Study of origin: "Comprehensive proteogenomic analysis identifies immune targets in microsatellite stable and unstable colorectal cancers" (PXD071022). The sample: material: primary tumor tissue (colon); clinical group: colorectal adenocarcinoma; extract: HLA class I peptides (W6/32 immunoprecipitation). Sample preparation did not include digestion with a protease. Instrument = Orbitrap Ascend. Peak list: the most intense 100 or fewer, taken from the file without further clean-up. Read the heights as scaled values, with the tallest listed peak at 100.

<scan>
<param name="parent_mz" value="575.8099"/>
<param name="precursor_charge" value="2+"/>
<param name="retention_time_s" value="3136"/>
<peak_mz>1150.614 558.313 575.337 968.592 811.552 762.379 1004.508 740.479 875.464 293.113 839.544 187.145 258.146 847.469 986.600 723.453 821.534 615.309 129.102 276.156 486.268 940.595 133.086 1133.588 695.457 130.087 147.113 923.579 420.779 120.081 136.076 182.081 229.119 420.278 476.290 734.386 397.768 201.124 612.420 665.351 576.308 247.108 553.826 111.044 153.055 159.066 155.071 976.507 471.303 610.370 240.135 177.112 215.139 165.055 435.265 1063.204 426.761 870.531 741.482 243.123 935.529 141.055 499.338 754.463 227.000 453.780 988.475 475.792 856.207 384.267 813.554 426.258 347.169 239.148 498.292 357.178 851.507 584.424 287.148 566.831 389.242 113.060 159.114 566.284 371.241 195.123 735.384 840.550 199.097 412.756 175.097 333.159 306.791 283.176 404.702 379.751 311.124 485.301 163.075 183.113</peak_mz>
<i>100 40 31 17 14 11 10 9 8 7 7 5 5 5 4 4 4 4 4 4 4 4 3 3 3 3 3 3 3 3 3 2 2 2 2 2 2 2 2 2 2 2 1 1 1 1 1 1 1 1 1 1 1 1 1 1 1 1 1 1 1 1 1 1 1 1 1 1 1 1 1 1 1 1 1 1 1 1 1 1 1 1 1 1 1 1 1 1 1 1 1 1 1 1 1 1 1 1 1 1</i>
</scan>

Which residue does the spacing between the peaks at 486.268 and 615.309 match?
The gap amounts to 129.041; the matching residue is glutamate (E) at residue mass 129.043.

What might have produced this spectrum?
RITDEFIEK
Conf.: firm

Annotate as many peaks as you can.
120.081 (immonium F) | 129.102 (y1-H2O+) | 130.087 (y1-NH3+) | 147.113 (y1+) | 258.146 (y2-H2O+) | 276.156 (y2+) | 371.241 (b3+) | 389.242 (y3+) | 486.268 (b4+) | 615.309 (b5+) | 665.351 (y5+) | 734.386 (a6+) | 735.384 (a6+ isotope) | 762.379 (b6+) | 847.469 (a7+) | 875.464 (b7+) | 976.507 (y8-H2O+) | 1004.508 (b8+) | 1150.614 (precursor+)
Looks chimeric with: TLRKIQVEY [z=2] - 182.081 (y1+) | 215.139 (b2+) | 311.124 (y2+) | 499.338 (b4+) | 612.420 (b5+) | 740.479 (b6+) | 839.544 (b7+) | 935.529 (y7+) | 968.592 (b8+)